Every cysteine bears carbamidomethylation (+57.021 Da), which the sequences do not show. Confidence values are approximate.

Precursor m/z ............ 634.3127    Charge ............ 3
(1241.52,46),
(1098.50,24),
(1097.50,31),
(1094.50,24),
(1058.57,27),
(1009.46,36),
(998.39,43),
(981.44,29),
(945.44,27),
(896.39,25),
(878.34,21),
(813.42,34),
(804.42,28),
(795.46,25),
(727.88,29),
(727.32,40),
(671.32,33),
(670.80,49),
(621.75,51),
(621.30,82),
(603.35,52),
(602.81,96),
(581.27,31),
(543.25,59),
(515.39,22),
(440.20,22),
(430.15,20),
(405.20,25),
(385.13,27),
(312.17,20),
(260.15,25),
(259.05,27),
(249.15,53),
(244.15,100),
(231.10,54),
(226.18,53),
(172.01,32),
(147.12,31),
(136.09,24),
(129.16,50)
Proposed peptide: EFGNLVCTERPQPEPK
Est. probability: 90%
Next best: none
Molecular formula: C82H129N23O27S
Bonds covered: 5 of 15
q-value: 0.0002
Taxon: Trichodesmium erythraeum
Measured neutral mass: 1899.916 Da
Marked peaks:
129.16  y1-H2O
147.12  y1
226.18  y2-H2O
244.15  y2
249.15  a2
259.05  b2-H2O
430.15  b4-H2O
543.25  b5-H2O
621.30  y10 2+
670.80  y11 2+
727.32  y12 2+
878.34  b15 2+
1241.52  y10

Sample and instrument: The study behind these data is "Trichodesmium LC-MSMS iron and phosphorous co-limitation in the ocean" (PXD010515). This one is from Trichodesmium erythraeum IMS101. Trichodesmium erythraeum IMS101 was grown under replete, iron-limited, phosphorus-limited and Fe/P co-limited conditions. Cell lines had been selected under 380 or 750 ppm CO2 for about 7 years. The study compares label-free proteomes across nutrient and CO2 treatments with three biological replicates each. Experimental condition: strain: IMS101. Peptides were produced with trypsin as the protease. What were the spectra measured on? Orbitrap Fusion. Low-resolution MS/MS; allow 0.5 m/z on fragment masses.